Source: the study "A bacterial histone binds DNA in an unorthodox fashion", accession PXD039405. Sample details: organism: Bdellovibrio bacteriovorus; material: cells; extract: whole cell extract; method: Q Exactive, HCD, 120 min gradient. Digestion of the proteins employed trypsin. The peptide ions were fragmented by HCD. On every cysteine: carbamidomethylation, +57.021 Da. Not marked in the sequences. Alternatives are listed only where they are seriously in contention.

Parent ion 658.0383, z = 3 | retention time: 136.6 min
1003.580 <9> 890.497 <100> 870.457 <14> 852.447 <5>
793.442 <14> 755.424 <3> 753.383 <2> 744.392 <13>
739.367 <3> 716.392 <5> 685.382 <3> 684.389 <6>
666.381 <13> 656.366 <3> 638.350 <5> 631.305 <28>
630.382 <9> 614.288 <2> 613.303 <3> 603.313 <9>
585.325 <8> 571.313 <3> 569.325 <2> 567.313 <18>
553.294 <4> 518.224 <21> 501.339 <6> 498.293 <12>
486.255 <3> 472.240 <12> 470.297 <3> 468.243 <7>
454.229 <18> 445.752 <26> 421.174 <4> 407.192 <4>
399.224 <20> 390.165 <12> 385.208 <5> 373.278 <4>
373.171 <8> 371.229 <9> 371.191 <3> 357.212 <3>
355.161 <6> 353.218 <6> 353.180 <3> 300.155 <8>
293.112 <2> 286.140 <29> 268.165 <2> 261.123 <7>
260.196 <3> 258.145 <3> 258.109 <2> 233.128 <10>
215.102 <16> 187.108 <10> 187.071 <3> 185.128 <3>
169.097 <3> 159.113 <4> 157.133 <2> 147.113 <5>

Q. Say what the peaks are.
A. y(1) +K at 147.113, y(2) +I at 260.196, y(3) +L at 373.278, y(4) +Q at 501.339, y(5) +E at 630.382, y(6) +Y at 793.442, y(7) +P at 890.497, y(7)^2+ at 445.752, y(8) +I at 1003.580, b(2) +VD at 215.102, b(3) +A at 286.140, b(4) +I at 399.224, b(5) +V at 498.293, b(6) +S at 585.325, b(7) +V at 684.389, b(8) +A at 755.424, b(9) +D at 870.457, b(6)-18 at 567.313, b(7)-18 at 666.381, b(9)-18 at 852.447, a(2) at 187.108, a(3) at 258.145, a(4) at 371.229, a(5) at 470.297, internal AI-28 at 157.133, internal AI at 185.128, internal DA at 187.071, internal PY-28 at 233.128, internal EQ at 258.109, internal PY at 261.123, internal YE at 293.112, internal DAI at 300.155, internal EQL-18 at 353.180, internal VSVA at 357.212, internal EQL at 371.191, internal SVAD at 373.171, internal VADV at 385.208, internal PYE at 390.165, internal YEQ at 421.174, internal PYEQ at 518.224, internal PYEQL at 631.305, internal PYEQLI at 744.392

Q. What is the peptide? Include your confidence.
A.
* VDAIVSVADVIPYEQLIK (0.99)

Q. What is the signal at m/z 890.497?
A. The signal at m/z 890.497 corresponds to y(7), namely the last 7 residues (PYEQLIK), charge 1+.

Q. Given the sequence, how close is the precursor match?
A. The calculated value is m/z 658.0382, and the resulting error is +0.1 ppm.

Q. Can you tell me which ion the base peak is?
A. Peak m/z 890.497 -> y(7): the last 7 residues (PYEQLIK), charge 1+.

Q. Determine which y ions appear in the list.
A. y1, y2, y3, y4, y5, y6, y7 and y8.